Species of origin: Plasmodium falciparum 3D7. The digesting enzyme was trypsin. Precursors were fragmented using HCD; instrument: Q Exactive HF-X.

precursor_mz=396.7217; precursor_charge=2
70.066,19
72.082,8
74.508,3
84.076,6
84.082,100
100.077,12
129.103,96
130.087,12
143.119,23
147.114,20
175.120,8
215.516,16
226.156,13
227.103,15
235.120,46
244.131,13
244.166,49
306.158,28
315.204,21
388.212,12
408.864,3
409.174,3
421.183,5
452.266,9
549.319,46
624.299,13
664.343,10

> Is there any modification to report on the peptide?
No reportable modification.

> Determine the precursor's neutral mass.
Multiplying (m/z − 1.00728) by 2 gives a neutral mass of 791.429 Da.

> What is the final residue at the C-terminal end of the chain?
K, that is, lysine.

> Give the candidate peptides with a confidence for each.
KDPHAPK (secure)

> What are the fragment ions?
84.082: immonium K-NH3
129.103: y1-H2O
244.166: y2
549.319: y5
306.158: internal-PHA
315.204: y3
147.114: y1
70.066: immonium P
227.103: b2-NH3
226.156: y2-H2O
244.131: b2
130.087: y1-NH3
388.212: p-NH3++
664.343: y6
452.266: y4
421.183: internal-DPHA

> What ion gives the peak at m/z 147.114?
m/z 147.114, ion y1, the last residue (K), charge 1+.